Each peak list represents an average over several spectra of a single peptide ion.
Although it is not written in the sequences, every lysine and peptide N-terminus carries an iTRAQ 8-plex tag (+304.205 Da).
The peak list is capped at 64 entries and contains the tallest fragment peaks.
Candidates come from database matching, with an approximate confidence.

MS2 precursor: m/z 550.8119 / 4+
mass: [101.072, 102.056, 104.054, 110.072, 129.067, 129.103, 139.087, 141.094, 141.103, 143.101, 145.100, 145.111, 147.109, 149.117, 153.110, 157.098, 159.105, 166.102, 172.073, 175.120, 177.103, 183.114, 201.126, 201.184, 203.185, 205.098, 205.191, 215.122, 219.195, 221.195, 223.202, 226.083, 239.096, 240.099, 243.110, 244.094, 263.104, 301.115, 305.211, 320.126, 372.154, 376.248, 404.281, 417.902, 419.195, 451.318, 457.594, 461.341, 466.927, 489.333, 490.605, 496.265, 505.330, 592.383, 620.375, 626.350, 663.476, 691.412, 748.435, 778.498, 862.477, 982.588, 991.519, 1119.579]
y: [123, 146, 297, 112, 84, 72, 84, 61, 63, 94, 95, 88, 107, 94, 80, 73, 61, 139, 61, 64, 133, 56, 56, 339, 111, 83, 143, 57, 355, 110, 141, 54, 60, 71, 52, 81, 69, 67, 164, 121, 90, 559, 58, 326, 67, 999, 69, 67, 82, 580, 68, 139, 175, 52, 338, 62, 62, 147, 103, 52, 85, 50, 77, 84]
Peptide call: ALMAGNEQVGFDLVK (confidence 99%)
Intensity explained: 58%
Bond coverage: 12 of 14
Ion assignments:
mz,ion
101.072,Imm-Q
102.056,Imm-E
104.054,Imm-M
129.067,AG internal
129.103,VG-CO internal
157.098,VG internal
172.073,GN internal
177.103,GF-CO internal
205.098,GF internal
226.083,NE-H2O internal
243.110,AGN internal
244.094,NE internal
263.104,FD internal
301.115,GNE internal
305.211,tag ion
320.126,GFD internal
372.154,NEQ internal
376.248,b1
419.195,VGFD internal
451.318,y1
461.341,a2
489.333,b2
592.383,a3
620.375,b3
663.476,y3
691.412,b4
748.435,b5
778.498,y4
862.477,b6
982.588,y6
991.519,b7
1119.579,b8

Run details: Species sampled: Escherichia coli. Tandem mass spectra were obtained by HCD.